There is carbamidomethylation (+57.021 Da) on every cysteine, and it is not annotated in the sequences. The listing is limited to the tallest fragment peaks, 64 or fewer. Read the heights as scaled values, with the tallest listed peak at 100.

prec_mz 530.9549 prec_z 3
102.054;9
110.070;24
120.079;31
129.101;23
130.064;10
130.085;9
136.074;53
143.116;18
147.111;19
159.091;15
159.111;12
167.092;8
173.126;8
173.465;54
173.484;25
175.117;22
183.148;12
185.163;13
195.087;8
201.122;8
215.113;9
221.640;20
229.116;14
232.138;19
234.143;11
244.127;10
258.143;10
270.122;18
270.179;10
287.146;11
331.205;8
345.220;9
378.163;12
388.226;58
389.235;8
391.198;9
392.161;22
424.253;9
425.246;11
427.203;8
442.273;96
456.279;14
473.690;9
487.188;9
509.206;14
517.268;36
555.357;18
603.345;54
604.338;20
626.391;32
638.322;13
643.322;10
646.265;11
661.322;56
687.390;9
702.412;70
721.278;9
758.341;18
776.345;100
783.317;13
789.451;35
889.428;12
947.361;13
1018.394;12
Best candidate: KDIVFVIDGSEGVGR
Estimated confidence: high
Chemical formula: C70H115N19O23
Mass error: +1.0 ppm
Matched intensity: 39%
Backbone bonds with an ion: 11 of 14
Observed mass: 1589.843 Da
Stretches of unproven order: K1-D2, I3-V4, G9-S10
Peak annotations: imm. E at 102.054; imm. F at 120.079; y1+ at 175.117; y2-NH3+ at 215.113; y2+ at 232.138; b2+ at 244.127; y3+ at 331.205; y4+ at 388.226; b4+ at 456.279; y5+ at 517.268; b5+ at 603.345; y7+ at 661.322; b6+ at 702.412; y8-H2O+ at 758.341; y8+ at 776.345; y9+ at 889.428
Likely also present: QWYEGHYAIPLGR, charge 3, m/z 530.60; its peaks: y3+ at 345.220; y4+ at 442.273; y5+ at 555.357; y6+ at 626.391; y7+ at 789.451

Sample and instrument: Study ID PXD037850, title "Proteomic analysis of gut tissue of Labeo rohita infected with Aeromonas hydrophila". In terms of species, the sample is from Labeo rohita. Conditions of this sample: material: intestine tissue; treatment: vehicle (PBS injection); time: 48 hours post infection. Enzymatic digestion was performed using trypsin. The spectra come from Orbitrap Fusion, and fragmentation was by HCD.